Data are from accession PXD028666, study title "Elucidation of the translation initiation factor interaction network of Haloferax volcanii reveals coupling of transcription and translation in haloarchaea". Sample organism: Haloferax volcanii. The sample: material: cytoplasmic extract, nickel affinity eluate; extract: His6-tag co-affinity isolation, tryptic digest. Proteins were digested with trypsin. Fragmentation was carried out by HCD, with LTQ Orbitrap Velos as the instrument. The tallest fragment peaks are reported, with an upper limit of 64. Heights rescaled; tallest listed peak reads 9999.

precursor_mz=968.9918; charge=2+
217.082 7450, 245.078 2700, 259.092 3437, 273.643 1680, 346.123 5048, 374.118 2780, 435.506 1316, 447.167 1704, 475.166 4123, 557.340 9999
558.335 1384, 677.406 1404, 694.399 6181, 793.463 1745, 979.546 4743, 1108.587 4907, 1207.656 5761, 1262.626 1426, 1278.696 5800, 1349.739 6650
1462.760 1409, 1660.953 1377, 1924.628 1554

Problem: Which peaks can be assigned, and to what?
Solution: y5+ 557.340, b2+ 217.082, y12+ 1349.739, y6+ 694.399, y11+ 1278.696, y10+ 1207.656, b3+ 346.123, y9+ 1108.587, y8+ 979.546, b4+ 475.166, EE internal 259.092, DEE internal 374.118, DE internal 245.078, y7+ 793.463

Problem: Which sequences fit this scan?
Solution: TDEELAAVEWVHPTAIR [99%]

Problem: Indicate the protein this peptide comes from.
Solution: NUDIX domain-containing protein (JK351_12485, A0A8T5C3S2), residues 98 to 114.

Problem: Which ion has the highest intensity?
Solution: The peak at m/z 557.340 belongs to y5+, i.e. the last 5 residues (PTAIR), charge 1+.

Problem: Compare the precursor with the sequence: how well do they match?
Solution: The calculated value is m/z 968.9918, and the resulting error is 0.0 ppm.

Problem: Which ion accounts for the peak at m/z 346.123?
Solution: m/z 346.123, ion b3+, the first 3 residues (TDE), charge 1+.